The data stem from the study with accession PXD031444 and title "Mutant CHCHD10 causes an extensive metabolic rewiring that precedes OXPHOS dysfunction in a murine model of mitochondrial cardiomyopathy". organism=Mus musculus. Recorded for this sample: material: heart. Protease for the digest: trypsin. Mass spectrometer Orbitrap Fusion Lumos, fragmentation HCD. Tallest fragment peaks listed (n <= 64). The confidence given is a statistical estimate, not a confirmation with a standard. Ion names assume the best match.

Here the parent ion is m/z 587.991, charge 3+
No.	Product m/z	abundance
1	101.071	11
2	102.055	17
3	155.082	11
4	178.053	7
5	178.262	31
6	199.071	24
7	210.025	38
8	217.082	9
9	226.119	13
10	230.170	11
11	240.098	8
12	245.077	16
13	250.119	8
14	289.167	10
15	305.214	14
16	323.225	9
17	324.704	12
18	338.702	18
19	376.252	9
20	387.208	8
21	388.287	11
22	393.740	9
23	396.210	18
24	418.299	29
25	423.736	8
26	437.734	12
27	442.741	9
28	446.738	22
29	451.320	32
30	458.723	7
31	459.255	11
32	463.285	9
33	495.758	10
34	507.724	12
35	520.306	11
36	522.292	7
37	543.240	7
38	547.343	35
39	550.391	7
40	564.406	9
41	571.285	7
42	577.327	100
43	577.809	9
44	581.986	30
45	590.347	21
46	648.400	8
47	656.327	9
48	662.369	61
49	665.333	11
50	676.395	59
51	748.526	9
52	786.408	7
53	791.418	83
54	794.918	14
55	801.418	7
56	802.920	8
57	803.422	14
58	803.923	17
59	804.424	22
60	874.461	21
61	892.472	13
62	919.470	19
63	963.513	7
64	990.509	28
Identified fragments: 451.320: y1+; 564.406: y2+; 748.526: y4+; 522.292: y7++; 376.252: b1+; 590.347: b3+; 442.741: y5-NH3++; 577.809: y8-H2O++; 581.986: p-H2O+++; 102.055: imm(E); 305.214: intact tag
Putative peptide: (+304.21)-AVDEAADALLK(+304.21) plus a calcium ion in place of two protons (+37.947 Da), site not determined (tentative, 40%)
Precursor neutral mass: 1760.951 Da